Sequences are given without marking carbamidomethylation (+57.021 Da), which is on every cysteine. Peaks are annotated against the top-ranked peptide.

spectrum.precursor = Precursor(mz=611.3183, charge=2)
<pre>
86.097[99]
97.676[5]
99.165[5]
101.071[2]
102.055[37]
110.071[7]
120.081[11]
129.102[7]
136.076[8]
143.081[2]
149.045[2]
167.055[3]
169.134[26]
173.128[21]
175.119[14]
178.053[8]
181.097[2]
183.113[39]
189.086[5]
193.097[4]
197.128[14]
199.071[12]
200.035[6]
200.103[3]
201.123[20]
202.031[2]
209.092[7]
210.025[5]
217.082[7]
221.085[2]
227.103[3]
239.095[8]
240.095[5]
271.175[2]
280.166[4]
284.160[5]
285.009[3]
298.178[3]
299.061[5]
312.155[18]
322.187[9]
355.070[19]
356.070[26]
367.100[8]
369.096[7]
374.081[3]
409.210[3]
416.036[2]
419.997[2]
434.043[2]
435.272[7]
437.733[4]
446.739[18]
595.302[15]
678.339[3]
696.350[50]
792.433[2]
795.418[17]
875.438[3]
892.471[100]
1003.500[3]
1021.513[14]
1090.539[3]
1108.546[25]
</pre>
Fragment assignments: 175.12 -> y1 | 322.19 -> y2 | 435.27 -> y3 | 595.30 -> y4 | 696.35 -> y5 | 795.42 -> y6 | 892.47 -> y7 | 446.74 -> y7²⁺ | 1021.51 -> y8 | 1108.55 -> y9 | 201.12 -> b2 | 678.34 -> y5-H2O | 875.44 -> y7-NH3 | 437.73 -> y7-H2O²⁺ | 1003.50 -> y8-H2O | 1090.54 -> y9-H2O | 183.11 -> b2-H2O | 312.16 -> b3-H2O | 409.21 -> b4-H2O | 173.13 -> a2 | 169.13 -> int. PV-CO | 189.09 -> int. SE-CO | 197.13 -> int. PV | 199.07 -> int. SE-H2O | 209.09 -> int. EP-H2O | 217.08 -> int. SE | 227.10 -> int. EP | 280.17 -> int. PVT-H2O | 298.18 -> int. PVT | 86.10 -> immonium L/I | 102.06 -> immonium E | 120.08 -> immonium F
Likeliest peptide: ISEPVTCLFR - 99%
Formula: C54H88N14O16S
Theoretical neutral mass: 1220.6223 Da
Share of listed intensity explained: 78%
Cleavages seen: 9 of 9
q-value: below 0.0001
Source protein: Dead/DEAH box helicase-like protein (LtaPh_0908600, A0A640KF27)
Residues: 328-337
Neutral mass: 1220.622 Da

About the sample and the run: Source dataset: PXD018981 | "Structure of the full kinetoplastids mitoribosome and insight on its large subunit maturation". Species in the dataset: Leishmania tarentolae and Trypanosoma cruzi cruzi. The protein sample was treated with trypsin for digestion. Mass spectrometer: Q Exactive. Fragmentation method: HCD.